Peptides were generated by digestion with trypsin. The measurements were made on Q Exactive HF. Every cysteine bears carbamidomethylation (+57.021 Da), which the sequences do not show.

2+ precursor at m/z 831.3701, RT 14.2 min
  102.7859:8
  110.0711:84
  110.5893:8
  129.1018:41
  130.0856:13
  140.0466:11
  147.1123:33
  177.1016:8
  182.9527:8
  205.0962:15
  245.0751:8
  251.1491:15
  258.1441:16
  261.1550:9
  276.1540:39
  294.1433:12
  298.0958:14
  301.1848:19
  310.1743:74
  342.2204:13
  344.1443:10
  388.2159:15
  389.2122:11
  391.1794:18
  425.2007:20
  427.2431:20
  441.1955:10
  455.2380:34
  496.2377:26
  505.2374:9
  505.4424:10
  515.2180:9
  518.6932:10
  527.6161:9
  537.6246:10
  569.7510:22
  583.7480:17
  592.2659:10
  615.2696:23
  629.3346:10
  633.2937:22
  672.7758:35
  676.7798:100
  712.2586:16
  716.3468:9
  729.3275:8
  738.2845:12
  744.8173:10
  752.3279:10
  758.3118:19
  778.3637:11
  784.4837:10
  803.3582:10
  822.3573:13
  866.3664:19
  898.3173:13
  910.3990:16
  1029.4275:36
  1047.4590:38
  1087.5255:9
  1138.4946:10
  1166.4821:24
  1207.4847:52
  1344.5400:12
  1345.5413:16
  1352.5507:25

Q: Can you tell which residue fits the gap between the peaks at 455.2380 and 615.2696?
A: The two peaks differ by 160.0316; this matches cysteine (C) with carbamidomethylation, residue mass 160.0306.

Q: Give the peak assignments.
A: 147.1123: y1 | 310.1743: y2 | 425.2007: y3 | 496.2377: y4 | 633.2937: y5 | 910.3990: y7 | 1047.4590: y8 | 1207.4847: y9 | 1344.5400: y10 | 672.7758: y10++ | 205.0962: b2 | 455.2380: b4 | 615.2696: b5 | 752.3279: b6 | 866.3664: b7 | 1029.4275: b8 | 515.2180: b8++ | 1166.4821: b9 | 583.7480: b9++ | 1352.5507: b11 | 676.7798: b11++ | 758.3118: b12++ | 129.1018: y1-H2O | 130.0856: y1-NH3 | 177.1016: a2 | 427.2431: a4 | 1138.4946: a9 | 822.3573: p-H2O++ | 251.1491: internal-IH | 298.0958: internal-HC | 110.0711: imm(H) | 1345.5413: y10 M+1

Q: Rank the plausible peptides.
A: GFIHCHNYHADYK (prob. 99%)

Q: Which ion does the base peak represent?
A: The peak at m/z 676.7798 comes from b11++, that is, the first 11 residues (GFIHCHNYHAD), charge 2+.

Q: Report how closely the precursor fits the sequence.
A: That is an error of +3.1 ppm, since the calculated m/z is 831.3675.